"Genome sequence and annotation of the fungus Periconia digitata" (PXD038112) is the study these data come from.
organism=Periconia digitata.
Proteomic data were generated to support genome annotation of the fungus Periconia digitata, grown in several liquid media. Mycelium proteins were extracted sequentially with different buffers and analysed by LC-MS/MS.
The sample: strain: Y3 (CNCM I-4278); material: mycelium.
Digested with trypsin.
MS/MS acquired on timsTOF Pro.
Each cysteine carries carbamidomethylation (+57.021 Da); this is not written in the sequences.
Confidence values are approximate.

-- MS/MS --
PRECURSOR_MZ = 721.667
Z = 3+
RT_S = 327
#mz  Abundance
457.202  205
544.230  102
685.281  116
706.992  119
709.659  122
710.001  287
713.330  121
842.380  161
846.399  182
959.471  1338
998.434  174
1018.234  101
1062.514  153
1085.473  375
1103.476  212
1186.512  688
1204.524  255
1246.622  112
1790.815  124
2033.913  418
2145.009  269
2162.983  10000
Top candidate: KEDTPAAESSSTPESANADKK
How sure: 60%
Measured neutral mass: 2161.979 Da
Peak identities: 842.380 is b8 | 959.471 is y9 | 998.434 is b10-H2O | 1085.473 is b11-H2O | 1103.476 is b11 | 1186.512 is b12-H2O | 1204.524 is b12 | 1790.815 is y18 | 2162.983 is prec